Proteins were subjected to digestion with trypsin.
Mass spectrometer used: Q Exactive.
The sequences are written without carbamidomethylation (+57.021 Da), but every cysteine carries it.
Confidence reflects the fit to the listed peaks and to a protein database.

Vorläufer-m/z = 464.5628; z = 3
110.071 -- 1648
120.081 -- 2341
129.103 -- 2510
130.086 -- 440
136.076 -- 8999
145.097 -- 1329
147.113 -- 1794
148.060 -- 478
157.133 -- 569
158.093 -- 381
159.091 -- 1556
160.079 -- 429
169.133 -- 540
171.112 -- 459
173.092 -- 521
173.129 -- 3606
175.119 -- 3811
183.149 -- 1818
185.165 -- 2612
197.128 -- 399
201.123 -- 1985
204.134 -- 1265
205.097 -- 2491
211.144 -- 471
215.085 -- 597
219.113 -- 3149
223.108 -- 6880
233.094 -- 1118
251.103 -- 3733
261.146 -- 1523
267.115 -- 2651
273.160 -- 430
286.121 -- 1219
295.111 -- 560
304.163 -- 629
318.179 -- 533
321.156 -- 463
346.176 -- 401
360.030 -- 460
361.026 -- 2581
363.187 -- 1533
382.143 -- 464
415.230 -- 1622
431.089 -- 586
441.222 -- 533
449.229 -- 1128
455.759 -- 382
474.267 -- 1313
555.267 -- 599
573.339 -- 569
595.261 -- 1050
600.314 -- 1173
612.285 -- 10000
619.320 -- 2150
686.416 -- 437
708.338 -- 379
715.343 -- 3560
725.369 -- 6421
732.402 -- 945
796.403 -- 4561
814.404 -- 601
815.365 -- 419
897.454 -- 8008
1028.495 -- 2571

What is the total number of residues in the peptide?
Length: 12 residues.

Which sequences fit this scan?
ISYMTAIGNHER
Confidence: very high

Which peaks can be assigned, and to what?
175.12 [y1]; 304.16 [y2]; 441.22 [y3]; 555.27 [y4]; 612.29 [y5]; 725.37 [y6]; 363.19 [y6²⁺]; 796.40 [y7]; 897.45 [y8]; 449.23 [y8²⁺]; 1028.50 [y9]; 201.12 [b2]; 158.09 [y1-NH3]; 595.26 [y5-NH3]; 708.34 [y6-NH3]; 346.18 [b3-H2O]; 173.13 [a2]; 145.10 [TA-CO internal]; 171.11 [IG internal]; 173.09 [TA internal]; 215.09 [MT-H2O internal]; 223.11 [SY-CO internal]; 233.09 [MT internal]; 251.10 [SY internal]; 267.12 [YM-CO internal]; 295.11 [YM internal]; 382.14 [SYM internal]; 110.07 [immonium H]; 136.08 [immonium Y]

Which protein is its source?
Purple acid phosphatase (A0A3Q7EGU6), residues 1207 to 1218.

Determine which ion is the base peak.
At m/z 612.285 the ion is y5, which denotes the last 5 residues (GNHER), charge 1+.

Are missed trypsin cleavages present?
The peptide contains none.

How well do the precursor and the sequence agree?
Calculated m/z 464.5627 implies an error of +0.2 ppm.